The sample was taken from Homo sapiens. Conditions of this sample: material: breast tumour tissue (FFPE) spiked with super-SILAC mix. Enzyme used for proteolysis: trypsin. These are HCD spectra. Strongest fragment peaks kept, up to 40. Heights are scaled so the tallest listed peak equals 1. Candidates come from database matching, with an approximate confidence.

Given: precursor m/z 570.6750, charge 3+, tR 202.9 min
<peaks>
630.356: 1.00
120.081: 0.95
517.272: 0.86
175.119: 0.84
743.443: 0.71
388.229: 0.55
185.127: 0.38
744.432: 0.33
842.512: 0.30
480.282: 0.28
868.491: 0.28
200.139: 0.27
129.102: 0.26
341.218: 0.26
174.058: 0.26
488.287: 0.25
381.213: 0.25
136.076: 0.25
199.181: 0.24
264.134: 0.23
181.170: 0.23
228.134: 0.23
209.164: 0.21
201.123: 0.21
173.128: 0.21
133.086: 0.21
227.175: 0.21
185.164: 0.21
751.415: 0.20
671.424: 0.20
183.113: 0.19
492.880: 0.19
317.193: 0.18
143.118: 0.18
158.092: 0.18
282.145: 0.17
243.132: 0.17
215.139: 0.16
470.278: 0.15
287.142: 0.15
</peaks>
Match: QVLFPPSVVLLEAAAR
Est. probability: 0.90
Formula: C80H132N20O21
What each peak is:
- 120.081: imm F
- 158.092: y1-17
- 175.119: y1
- 199.181: int LL-28
- 200.139: a2
- 215.139: int LE-28
- 227.175: int LL
- 228.134: b2
- 243.132: int LE
- 264.134: int PPS-18
- 282.145: int PPS
- 317.193: y3
- 341.218: b3
- 381.213: int PPSV
- 388.229: y4
- 470.278: b4-18
- 480.282: int PPSVV
- 488.287: b4
- 517.272: y5
- 630.356: y6
- 743.443: y7
- 751.415: b7-18
- 842.512: y8
- 868.491: b8